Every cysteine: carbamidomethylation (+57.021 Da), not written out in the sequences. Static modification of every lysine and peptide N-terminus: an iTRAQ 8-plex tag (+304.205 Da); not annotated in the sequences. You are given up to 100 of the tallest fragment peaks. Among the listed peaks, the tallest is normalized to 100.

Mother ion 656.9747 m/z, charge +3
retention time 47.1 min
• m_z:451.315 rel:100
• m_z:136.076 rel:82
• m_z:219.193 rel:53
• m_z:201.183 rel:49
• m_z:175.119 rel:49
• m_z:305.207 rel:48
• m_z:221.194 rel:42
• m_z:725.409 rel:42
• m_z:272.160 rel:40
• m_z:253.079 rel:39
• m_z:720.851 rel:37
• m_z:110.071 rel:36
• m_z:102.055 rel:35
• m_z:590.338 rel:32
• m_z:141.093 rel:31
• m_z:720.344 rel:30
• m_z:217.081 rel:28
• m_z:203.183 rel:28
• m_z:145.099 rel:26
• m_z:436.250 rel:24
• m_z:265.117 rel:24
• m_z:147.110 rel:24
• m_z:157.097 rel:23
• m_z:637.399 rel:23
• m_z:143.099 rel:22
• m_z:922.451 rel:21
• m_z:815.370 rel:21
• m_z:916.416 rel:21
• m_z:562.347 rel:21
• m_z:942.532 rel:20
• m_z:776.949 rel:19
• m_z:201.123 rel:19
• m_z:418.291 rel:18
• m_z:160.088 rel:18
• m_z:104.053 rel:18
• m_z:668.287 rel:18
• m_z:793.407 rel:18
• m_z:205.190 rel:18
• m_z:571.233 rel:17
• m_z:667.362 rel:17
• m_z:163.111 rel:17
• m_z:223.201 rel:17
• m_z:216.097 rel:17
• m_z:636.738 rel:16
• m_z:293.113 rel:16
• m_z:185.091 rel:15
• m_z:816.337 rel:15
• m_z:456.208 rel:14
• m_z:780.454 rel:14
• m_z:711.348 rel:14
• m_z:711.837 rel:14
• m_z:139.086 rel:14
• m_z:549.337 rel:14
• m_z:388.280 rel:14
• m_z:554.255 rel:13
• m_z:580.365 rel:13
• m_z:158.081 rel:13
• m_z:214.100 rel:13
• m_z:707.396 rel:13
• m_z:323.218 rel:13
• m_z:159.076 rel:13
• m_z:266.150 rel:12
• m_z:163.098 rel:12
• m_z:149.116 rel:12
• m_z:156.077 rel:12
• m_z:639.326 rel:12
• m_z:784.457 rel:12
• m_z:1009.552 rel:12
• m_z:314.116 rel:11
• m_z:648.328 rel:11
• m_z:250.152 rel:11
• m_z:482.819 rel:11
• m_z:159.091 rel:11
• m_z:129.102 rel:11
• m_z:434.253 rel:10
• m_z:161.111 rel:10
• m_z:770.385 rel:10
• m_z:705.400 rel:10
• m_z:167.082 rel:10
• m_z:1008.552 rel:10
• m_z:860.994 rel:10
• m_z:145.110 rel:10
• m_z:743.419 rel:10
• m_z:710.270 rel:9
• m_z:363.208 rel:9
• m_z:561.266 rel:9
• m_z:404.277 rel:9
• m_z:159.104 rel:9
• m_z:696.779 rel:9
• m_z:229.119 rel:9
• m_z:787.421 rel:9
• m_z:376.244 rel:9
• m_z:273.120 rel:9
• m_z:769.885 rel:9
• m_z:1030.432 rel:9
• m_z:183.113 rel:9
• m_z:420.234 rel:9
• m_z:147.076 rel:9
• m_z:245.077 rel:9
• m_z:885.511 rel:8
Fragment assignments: 102.06: E immonium, 104.05: M immonium, 136.08: Y immonium, 175.12: y1, 436.25: b1, 549.34: b2, 554.26: y4, 793.41: b4, 815.37: y6, 916.42: y7, 922.45: b5, 1030.43: y8-NH3
Interpretation: MLEDEMTFNYSER [99%]
Formula: C77[13C]7H129N20[15N]O29S2 | Error: +5.6 ppm | From protein: Putative scaffold attachment factor B2-like (C7M84_003253, A0A423TNK8) | Protein positions: 241-253 | Precursor neutral mass: 1967.902 Da | Order not fixed by the main ion series: E3-D4, F8-N9, Y10-E12

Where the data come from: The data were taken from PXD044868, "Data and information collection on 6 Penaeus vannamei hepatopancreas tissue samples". The sample derives from Penaeus vannamei. Recorded for this sample: material: hepatopancreas; treatment: white spot syndrome virus infection; time: 12 h post infection. The enzyme used for digestion was trypsin. The measurements were made on Q Exactive HF.